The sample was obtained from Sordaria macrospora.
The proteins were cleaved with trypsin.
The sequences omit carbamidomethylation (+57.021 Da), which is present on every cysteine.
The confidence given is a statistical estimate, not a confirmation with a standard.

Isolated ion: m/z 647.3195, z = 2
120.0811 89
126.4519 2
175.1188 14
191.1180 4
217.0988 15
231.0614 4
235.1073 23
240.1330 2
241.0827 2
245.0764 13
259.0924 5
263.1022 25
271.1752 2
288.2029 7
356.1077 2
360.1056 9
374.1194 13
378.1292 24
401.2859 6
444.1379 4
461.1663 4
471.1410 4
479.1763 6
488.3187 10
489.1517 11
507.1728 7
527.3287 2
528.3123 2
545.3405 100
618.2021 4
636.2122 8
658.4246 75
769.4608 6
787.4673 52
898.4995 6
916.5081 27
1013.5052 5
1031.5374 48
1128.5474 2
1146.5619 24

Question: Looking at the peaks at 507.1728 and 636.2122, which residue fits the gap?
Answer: Between the peaks lies a gap of 129.0394, matching glutamate (E), for which the residue mass is 129.0426.

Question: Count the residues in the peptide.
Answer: Residue count: 11.

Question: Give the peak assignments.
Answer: y1 +R (175.1188); y2 +L (288.2029); y3 +L (401.2859); y4 +S (488.3187); y5 +G (545.3405); y6 +I (658.4246); y7 +E (787.4673); y8 +E (916.5081); y9 +D (1031.5374); y10 +D (1146.5619); b2 +FD (263.1022); b3 +D (378.1292); b4 +E (507.1728); b5 +E (636.2122); y2-17 (271.1752); y5-18 (527.3287); y5-17 (528.3123); y7-18 (769.4608); y8-18 (898.4995); y10-18 (1128.5474); b5-18 (618.2021); a2 (235.1073); a4 (479.1763); int DD (231.0614); int EE-18 (241.0827); int DE (245.0764); int EE (259.0924); int DEE-18 (356.1077); int DDE (360.1056); int DEE (374.1194); imm F (120.0811)

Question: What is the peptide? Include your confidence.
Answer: FDDEEIGSLLR (99%)